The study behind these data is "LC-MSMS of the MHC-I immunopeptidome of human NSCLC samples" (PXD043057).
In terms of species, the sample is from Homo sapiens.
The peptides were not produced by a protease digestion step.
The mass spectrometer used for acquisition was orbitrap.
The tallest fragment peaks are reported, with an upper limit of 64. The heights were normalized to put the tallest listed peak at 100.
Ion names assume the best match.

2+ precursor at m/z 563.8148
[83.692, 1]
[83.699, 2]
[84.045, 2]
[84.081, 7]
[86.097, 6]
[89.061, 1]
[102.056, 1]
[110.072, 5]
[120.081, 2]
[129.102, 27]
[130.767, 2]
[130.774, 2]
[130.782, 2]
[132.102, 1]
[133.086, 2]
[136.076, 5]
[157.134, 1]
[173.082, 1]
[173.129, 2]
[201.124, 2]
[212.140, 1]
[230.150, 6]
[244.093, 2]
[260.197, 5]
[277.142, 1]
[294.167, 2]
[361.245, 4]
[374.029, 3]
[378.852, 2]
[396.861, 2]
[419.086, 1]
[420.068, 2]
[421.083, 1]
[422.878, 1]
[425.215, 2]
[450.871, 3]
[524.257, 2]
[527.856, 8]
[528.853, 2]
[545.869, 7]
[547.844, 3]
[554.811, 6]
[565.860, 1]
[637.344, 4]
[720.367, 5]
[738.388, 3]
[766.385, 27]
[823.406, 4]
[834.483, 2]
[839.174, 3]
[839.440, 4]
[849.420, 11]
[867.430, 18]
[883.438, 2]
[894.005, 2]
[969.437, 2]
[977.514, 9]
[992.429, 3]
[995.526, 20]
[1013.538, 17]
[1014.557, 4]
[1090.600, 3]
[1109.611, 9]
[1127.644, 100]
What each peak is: y1 +L (132.102), y2 +K (260.197), y3 +T (361.245), b2 +HR (294.167), b4 +TE (524.257), b5 +L (637.344), b6 +E (766.385), b7 +T (867.430), b8 +K (995.526), b2-17 (277.142), b7-18 (849.420), b7-18^2 (425.215), b8-18 (977.514), a6 (738.388), a7 (839.440), prec-18^2 (554.811), E-18 immonium (84.045), K-17 immonium (84.081), L/I immonium (86.097), E immonium (102.056), H immonium (110.072)
Best match: HRTELETKL
P(correct): 0.99
Other candidates: none
Molecular formula: C48H83N15O16
Error: +0.7 ppm
Neutral mass: 1125.615 Da
Order not fixed by the main ion series: H1-R2, T3-E4